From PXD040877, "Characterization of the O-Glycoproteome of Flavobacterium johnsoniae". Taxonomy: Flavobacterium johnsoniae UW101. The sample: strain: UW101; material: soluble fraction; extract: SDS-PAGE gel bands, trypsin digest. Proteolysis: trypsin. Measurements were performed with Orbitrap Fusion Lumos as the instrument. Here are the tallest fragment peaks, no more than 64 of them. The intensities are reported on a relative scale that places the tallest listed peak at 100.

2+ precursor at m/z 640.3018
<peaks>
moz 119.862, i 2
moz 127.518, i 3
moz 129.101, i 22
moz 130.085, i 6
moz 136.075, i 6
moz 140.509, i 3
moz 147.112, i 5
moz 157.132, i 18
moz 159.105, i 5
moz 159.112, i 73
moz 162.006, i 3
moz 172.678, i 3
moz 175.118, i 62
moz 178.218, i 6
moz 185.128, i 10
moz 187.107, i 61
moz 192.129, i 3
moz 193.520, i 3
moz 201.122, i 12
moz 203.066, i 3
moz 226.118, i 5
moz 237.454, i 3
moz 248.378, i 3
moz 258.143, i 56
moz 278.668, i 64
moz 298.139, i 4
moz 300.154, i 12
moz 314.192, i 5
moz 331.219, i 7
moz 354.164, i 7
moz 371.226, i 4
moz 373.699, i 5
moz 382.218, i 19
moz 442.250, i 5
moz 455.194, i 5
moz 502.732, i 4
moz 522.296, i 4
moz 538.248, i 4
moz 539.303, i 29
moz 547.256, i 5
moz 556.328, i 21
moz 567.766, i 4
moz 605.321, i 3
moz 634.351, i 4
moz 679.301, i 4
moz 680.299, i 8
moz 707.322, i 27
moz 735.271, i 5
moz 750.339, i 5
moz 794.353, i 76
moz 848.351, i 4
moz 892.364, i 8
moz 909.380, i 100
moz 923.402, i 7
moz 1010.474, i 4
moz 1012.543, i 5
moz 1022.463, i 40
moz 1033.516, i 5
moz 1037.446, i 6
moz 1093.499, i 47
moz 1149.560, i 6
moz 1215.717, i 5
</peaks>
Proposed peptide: SVALDSC[Trioxidation]PQRR
Est. probability: 90%
Calculated monoisotopic mass: 1278.5986 Da; Precursor error: -7.5 ppm; Share of listed intensity explained: 74%; Bond coverage: 8 of 10; Source protein: Small ribosomal subunit protein uS12 (rpsL, A5FMY5); Residues: 21-31; Protein's organism: Flavobacterium johnsoniae; Precursor neutral mass: 1278.589 Da; Residues the ladder does not order: S1-V2, P8-Q9
Annotated peaks: 157.132 internal AL-CO; 159.112 a2+; 175.118 y1+; 185.128 internal AL; 187.107 b2+; 203.066 internal DS; 226.118 internal PQ; 258.143 b3+; 300.154 internal ALD; 314.192 y2-NH3+; 331.219 y2+; 354.164 y5++; 371.226 b4+; 382.218 internal PQR; 442.250 y3-NH3+; 455.194 y7++; 502.732 y8-H2O++; 538.248 y9-H2O++; 539.303 y4-NH3+; 547.256 y9++; 556.328 y4+; 707.322 y5+; 794.353 y6+; 909.380 y7+; 1022.463 y8+; 1093.499 y9+